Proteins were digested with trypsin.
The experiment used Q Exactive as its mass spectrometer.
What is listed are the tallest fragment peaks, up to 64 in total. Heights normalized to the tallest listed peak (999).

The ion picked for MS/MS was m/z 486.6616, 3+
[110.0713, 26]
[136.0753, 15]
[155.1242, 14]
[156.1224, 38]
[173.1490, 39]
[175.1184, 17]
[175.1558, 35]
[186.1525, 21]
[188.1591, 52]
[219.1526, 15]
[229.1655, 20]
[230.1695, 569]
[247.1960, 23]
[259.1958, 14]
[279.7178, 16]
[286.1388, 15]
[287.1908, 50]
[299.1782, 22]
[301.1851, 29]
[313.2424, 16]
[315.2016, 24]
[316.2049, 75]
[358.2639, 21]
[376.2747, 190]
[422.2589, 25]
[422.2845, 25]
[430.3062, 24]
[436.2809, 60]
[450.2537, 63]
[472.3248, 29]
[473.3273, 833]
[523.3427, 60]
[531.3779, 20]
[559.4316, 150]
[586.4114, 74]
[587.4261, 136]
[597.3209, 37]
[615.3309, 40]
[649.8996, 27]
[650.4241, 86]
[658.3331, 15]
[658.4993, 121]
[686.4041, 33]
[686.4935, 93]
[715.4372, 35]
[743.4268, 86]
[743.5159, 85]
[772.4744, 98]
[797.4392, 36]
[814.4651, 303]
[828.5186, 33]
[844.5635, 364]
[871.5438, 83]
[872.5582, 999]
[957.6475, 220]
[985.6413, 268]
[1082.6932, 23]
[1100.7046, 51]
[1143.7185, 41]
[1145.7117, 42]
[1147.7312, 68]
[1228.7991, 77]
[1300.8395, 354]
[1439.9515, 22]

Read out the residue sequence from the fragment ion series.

Neutral mass 1456.963 Da (precursor m/z 486.6616, 3+).

y series, read from the C-terminus, starting from water plus a proton (19.018):
y1 376.2747: +357.2569 = K(+229.16)
y2 473.3273: +97.0526 = P
y3 586.4114: +113.0841 = L/I
y(n) 772.4744: +186.0630 = possibly W, or A + D, or E + G
y(n) 871.5438: +99.0694 = V
From the last y ion to the whole peptide (MH+): 586.43 = K(+229.16) with the terminal +229.16

The b series is read from the N-terminus and starts from a proton (1.007):
b1 587.4261: +586.4188 = K(+229.16) with the terminal +229.16
b2 686.4935: +99.0674 = V
b3 743.5159: +57.0224 = G
b4 872.5582: +129.0423 = E
b5 985.6413: +113.0831 = L/I
b6 1082.6932: +97.0519 = P
From the last b ion up to MH+ less water: 357.27 = K(+229.16)

Peptide matched to the spectrum: (tmt)-K(tmt)VGEIPK(tmt), computed mass 1456.959 Da. The masses do not tell L from I, so that choice is not read from the ladders.

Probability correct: 0.99
Marked peaks: tag ion = 230.1695, internal-VGE = 286.1388, y1-H2O+ = 358.2639, y1+ = 376.2747, y2+ = 473.3273, a1+ = 559.4316, y3+ = 586.4114, b1+ = 587.4261, a2+ = 658.4993, b2+ = 686.4935, b3+ = 743.5159, y5+ = 772.4744, a4+ = 844.5635, y6+ = 871.5438, b4+ = 872.5582, a5+ = 957.6475, b5+ = 985.6413, b6+ = 1082.6932